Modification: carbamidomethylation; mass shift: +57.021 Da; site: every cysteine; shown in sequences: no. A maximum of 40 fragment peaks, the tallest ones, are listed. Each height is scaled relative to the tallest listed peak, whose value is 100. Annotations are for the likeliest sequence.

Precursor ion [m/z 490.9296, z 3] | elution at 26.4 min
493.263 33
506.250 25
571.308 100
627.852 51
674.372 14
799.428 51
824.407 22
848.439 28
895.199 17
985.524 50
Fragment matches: {"y8(2+)": 493.263, "internal-HRPD": 506.250, "y10(2+)": 571.308, "y11(2+)": 627.852, "y6": 799.428, "y8": 985.524}
Hits:
- SEIGVSVHRPDFK (90%)
PTMs: none; Calculated mass: 1469.7627 Da; Cleavages seen: 4 of 12; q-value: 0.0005; Residues whose order the peaks leave open: S1-E2, G4-V5, S6-V7, H8-K13

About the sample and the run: Sample from Arabidopsis thaliana. Conditions of this sample: strain: Col-0; time: 2.5 weeks growth; medium: soil, 16 hour photoperiod. The peptides result from digestion with trypsin. Spectrometer: Q Exactive.